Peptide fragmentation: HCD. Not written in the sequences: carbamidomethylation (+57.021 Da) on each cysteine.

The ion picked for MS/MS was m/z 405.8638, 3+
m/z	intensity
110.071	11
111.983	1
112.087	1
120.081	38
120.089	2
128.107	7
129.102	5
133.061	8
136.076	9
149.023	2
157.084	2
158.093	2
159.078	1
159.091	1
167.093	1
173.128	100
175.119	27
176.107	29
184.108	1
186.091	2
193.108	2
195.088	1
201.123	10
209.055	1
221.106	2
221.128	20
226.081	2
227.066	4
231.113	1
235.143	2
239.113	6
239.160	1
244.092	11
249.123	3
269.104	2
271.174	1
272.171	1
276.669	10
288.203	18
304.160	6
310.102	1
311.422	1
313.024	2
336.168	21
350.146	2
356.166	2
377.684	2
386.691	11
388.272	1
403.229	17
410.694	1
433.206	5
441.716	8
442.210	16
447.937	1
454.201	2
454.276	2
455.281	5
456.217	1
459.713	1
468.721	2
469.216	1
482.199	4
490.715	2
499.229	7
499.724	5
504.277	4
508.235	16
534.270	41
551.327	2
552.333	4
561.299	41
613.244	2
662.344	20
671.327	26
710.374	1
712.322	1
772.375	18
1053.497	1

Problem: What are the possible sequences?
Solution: {"SLDQTHMVER": "99%"}

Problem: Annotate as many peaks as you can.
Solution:
  110.071 Imm-H
  112.087 Imm-R-NH3
  158.093 y1-NH3
  173.128 a2
  175.119 y1
  201.123 b2
  231.113 MV internal
  239.113 TH internal
  244.092 DQ internal
  269.104 HM internal
  304.160 y2
  336.168 y5^2
  377.684 y6-H2O^2
  386.691 y6^2
  403.229 y3
  441.716 y7-H2O^2
  442.210 y7-NH3^2
  482.199 DQTH internal
  499.229 y8-H2O^2
  499.724 y8-NH3^2
  508.235 y8^2
  534.270 y4
  671.327 y5
  772.375 y6

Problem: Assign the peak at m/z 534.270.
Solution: m/z: 534.270 | Ion: y4 | Description: the last 4 residues (MVER), charge 1+